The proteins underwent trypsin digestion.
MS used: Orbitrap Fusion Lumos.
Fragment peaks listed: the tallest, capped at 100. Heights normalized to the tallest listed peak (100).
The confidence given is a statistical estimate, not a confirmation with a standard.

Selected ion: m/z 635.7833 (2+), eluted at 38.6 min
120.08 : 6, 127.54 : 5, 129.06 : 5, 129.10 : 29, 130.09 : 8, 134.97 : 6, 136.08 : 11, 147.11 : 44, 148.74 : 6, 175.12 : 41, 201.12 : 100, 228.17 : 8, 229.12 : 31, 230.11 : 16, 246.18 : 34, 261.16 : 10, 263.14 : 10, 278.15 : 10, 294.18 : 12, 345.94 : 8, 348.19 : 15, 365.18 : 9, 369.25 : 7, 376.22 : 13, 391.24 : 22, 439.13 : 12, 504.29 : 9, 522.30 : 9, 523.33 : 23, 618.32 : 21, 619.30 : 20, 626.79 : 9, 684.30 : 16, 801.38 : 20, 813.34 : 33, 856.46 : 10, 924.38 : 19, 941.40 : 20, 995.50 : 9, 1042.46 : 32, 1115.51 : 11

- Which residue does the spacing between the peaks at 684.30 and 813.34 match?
  Gap 129.04: glutamate (E), residue mass 129.04.

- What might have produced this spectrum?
  DLTQEC[Carbamidomethyl]YDVK - 99%

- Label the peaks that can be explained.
  201.12 a2; 147.11 y1; 246.18 y2; 813.34 y6; 1042.46 y8; 229.12 b2; 129.10 y1-H2O; 941.40 y7; 924.38 y7-NH3; 684.30 y5; 230.11 internal TQ; 439.13 internal C[Carbamidomethyl]YD; 136.08 imm(Y); 626.79 precursor-H2O++; 228.17 y2-H2O; 130.09 y1-NH3

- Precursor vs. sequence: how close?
  We calculate m/z 635.7846, so the error is -2.1 ppm.

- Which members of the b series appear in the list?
  b2.